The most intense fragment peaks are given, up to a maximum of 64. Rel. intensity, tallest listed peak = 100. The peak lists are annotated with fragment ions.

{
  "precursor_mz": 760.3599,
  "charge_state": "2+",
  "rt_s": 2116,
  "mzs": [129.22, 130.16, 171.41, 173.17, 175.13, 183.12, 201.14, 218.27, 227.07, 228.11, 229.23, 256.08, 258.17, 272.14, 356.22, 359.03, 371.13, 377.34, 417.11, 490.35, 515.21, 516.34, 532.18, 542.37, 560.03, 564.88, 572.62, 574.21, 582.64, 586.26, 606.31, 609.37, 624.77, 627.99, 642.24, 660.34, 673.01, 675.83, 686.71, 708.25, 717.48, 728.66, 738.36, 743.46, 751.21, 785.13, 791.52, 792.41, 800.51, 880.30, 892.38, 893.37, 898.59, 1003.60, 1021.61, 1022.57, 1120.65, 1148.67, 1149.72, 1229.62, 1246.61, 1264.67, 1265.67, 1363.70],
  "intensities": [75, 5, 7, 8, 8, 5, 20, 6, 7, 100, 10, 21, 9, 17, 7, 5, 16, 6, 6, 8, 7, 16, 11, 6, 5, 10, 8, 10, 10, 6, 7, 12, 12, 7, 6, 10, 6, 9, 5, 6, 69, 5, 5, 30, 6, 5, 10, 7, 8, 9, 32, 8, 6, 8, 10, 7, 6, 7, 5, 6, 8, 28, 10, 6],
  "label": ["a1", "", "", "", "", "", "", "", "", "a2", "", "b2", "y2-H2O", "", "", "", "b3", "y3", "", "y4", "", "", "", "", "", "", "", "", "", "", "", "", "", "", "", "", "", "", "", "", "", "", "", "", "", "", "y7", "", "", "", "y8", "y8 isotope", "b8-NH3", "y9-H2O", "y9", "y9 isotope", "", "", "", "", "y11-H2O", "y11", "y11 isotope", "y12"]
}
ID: (cam)-VVDQETGEDLTEK - high
Elemental formula: C62H102N16O28 | Intensity explained: 45% | Organism: Methylorubrum extorquens

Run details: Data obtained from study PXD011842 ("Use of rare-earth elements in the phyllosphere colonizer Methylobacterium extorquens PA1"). The sample was prepared from Methylorubrum extorquens PA1. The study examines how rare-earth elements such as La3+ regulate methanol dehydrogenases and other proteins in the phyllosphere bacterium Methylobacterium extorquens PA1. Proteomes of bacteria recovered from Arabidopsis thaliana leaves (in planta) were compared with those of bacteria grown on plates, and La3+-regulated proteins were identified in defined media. Experimental condition: strain: PA1; material: bacterial cells. Proteolysis: trypsin. Acquired on Orbitrap Fusion with HCD. Fragment m/z values are accurate only to about 0.5.